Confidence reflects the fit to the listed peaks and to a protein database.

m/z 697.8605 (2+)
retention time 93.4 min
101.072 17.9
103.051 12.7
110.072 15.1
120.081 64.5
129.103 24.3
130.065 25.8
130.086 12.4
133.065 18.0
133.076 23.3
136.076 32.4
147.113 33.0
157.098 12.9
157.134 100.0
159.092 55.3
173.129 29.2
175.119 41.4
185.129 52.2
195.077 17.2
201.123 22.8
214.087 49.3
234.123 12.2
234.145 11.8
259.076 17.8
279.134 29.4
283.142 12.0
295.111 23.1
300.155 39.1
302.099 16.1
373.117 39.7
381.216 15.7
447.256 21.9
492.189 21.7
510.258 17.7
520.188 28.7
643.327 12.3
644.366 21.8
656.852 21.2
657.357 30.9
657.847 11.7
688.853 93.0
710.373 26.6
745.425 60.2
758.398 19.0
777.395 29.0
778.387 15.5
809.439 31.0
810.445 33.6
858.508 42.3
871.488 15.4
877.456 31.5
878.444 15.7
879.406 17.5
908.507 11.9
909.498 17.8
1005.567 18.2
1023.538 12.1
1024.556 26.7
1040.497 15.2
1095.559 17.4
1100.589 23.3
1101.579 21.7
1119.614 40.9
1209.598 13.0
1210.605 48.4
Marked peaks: 175.12: y1 +R, 644.37: y5, 745.43: y6 +T, 858.51: y7 +L, 1005.57: y8 +F, 1119.61: y9 +N, 259.08: b2-NH3, 373.12: b3-NH3, 520.19: b4-NH3, 101.07: a1, 688.85: p-H2O++, 120.08: imm. F
ID: QM[+15.9949]NFLTNELIR
Estimated probability: 98%
Modifications: oxidation on M2; Elemental formula: C60H99N17O19S; Precursor error: +2.9 ppm; Share of listed intensity explained: 28%; Measured neutral mass: 1393.706 Da; Order not fixed by the main ion series: Q1-M2, N7-I10

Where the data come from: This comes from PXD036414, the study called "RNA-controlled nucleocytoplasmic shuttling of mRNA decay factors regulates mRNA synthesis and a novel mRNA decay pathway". Biological source: Saccharomyces cerevisiae. The proteins underwent trypsin digestion. Instrument = Q Exactive; fragmentation = HCD.